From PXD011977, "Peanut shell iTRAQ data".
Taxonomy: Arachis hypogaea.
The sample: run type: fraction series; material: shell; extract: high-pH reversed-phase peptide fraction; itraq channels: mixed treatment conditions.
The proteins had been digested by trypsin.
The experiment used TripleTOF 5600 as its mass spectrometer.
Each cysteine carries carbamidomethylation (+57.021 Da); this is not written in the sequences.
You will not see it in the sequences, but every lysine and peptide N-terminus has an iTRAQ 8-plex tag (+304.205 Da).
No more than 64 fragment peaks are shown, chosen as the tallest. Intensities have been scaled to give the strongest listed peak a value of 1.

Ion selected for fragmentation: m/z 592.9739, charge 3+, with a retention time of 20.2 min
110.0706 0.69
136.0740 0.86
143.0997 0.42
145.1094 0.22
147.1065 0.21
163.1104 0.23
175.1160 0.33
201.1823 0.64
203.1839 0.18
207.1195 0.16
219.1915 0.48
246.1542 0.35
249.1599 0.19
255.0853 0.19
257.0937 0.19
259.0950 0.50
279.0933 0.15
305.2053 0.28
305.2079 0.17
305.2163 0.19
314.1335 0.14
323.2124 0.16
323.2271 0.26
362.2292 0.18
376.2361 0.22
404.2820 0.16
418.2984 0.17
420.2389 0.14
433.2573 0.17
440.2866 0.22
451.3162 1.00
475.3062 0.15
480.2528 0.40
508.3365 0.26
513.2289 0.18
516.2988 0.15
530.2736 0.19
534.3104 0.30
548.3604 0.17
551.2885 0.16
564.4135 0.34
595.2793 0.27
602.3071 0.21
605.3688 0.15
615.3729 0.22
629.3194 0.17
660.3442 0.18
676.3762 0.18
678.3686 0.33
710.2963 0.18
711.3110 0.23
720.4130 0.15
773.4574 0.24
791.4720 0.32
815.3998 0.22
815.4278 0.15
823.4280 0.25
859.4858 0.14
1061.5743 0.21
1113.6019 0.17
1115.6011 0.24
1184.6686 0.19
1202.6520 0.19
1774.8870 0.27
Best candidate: GASASIYLDN(deam)AAYR - weak, 50% or GASASIYIDN(deam)AAYR - weak, 50%
The sequence fits with Ile and with Leu.
Measured neutral mass: 1775.900 Da
Peak labels (first sequence): 175.1160 [y(1)], 480.2528 [y(4)], 595.2793 [y(5)], 710.2963 [y(6)], 629.3194 [y(11)(2+)], 362.2292 [b(1)], 678.3686 [b(5)], 791.4720 [b(6)], 660.3442 [b(5)-H2O], 773.4574 [b(6)-H2O], 136.0740 [imm Y], 305.2079 [cleaved tag]